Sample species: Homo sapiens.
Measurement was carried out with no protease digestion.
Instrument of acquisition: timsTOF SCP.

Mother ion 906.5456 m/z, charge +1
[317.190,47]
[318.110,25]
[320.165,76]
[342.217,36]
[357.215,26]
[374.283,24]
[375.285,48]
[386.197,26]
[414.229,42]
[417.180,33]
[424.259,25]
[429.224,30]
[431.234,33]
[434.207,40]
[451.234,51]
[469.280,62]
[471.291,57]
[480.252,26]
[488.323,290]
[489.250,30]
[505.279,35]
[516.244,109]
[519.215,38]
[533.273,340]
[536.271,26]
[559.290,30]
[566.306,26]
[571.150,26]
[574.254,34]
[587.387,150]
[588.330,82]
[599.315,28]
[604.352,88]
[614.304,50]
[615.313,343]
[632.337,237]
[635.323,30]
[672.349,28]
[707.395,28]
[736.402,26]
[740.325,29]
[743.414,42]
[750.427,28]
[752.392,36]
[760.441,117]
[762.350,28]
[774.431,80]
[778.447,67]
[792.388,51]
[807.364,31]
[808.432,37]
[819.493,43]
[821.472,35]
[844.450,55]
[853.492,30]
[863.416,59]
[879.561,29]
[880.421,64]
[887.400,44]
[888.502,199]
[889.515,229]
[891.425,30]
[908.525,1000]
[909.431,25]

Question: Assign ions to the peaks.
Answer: 374.283: y3 +VKK, 488.323: y4 +N, 587.387: y5 +V, 320.165: b3 +YGV, 533.273: b5 +VN, 632.337: b6 +V, 760.441: b7 +K, 471.291: y4-NH3, 516.244: b5-NH3, 615.313: b6-NH3, 743.414: b7-NH3, 505.279: a5, 604.352: a6, 888.502: parent-H2O, 889.515: parent-NH3, 342.217: int. NVK

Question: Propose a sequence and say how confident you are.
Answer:
1) YGVVNVKK, secure

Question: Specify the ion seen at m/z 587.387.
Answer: The peak at m/z 587.387 is the ion y5, which here means the last 5 residues (VNVKK), charge 1+.